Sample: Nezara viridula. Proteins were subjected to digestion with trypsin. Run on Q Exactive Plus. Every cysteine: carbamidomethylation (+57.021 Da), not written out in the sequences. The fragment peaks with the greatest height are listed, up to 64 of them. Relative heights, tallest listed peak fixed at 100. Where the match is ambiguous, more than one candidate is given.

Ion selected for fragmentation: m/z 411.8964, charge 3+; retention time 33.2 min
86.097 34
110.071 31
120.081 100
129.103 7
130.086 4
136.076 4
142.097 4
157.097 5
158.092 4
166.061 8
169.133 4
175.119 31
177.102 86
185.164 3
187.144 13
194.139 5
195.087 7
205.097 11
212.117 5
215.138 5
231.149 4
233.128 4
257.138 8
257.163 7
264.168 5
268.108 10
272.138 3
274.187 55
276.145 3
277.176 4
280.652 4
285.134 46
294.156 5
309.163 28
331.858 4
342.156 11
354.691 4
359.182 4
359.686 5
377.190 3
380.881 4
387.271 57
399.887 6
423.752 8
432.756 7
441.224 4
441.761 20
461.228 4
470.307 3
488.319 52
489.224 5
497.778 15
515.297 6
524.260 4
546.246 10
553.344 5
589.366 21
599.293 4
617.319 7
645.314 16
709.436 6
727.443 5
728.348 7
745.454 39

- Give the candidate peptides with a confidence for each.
  GFFHGVTTIVR 99%

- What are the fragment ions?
  - 86.097: imm. L/I
- 110.071: imm. H
- 120.081: imm. F
- 129.103: int. GV-CO
- 157.097: int. GV
- 158.092: y1-NH3
- 175.119: y1
- 177.102: a2
- 187.144: int. TI-CO
- 194.139: y3++
- 195.087: int. HG
- 205.097: b2
- 215.138: int. TI
- 257.138: int. FH-CO
- 257.163: y2-NH3
- 274.187: y2
- 285.134: int. FH
- 294.156: int. HGV
- 342.156: int. FHG
- 387.271: y3
- 432.756: y8-H2O++
- 441.224: int. FHGV
- 441.761: y8++
- 461.228: a4
- 470.307: y4-H2O
- 488.319: y4
- 489.224: b4
- 515.297: y9++
- 546.246: b5
- 589.366: y5
- 617.319: a6
- 645.314: b6
- 727.443: y7-H2O
- 728.348: b7-H2O
- 745.454: y7

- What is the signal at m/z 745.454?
  The ion y7 accounts for m/z 745.454: the last 7 residues (GVTTIVR), charge 1+.

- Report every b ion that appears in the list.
  b2, b4, b5 and b6.

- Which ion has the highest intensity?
  At m/z 120.081 the ion is imm. F, which denotes the immonium ion of phenylalanine.